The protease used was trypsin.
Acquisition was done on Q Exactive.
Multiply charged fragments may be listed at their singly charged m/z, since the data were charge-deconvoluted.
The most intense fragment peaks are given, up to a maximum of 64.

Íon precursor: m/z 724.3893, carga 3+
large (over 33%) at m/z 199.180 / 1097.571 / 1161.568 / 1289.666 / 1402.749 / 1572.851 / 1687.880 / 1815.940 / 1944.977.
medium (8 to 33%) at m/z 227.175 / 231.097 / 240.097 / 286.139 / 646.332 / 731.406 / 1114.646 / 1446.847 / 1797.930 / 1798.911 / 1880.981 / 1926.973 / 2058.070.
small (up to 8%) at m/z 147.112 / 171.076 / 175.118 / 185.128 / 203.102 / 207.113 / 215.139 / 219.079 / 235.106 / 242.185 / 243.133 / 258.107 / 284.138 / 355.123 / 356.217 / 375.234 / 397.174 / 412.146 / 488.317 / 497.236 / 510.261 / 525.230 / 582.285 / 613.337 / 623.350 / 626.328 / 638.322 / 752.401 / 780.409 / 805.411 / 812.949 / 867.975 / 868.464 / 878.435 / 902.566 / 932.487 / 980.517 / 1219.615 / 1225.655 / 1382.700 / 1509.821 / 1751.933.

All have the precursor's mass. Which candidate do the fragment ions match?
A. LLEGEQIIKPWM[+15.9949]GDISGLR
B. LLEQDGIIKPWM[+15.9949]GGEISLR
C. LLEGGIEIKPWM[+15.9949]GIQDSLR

Final answer: B, LLEQDGIIKPWM[+15.9949]GGEISLR. b and y ion matches: 7 for A, 15 for B and 8 for C.

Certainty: 0.99
Explained peaks: 175.118 -> y1, 199.180 -> a2, 215.139 -> LE-CO internal, 227.175 -> b2, 240.097 -> EQ-H2O internal, 242.185 -> IK internal, 243.133 -> LE internal, 258.107 -> EQ internal, 284.138 -> PW internal, 286.139 -> DGI internal, 356.217 -> b3, 375.234 -> y3, 488.317 -> y4, 731.406 -> y7, 878.435 -> y8, 1097.571 -> y10-CH4SO, 1161.568 -> y10, 1289.666 -> y11, 1402.749 -> y12, 1572.851 -> y14, 1687.880 -> y15, 1751.933 -> y16-CH4SO, 1797.930 -> y16-H2O, 1798.911 -> y16-NH3, 1815.940 -> y16, 1880.981 -> y17-CH4SO, 1926.973 -> y17-H2O, 1944.977 -> y17, 2058.070 -> y18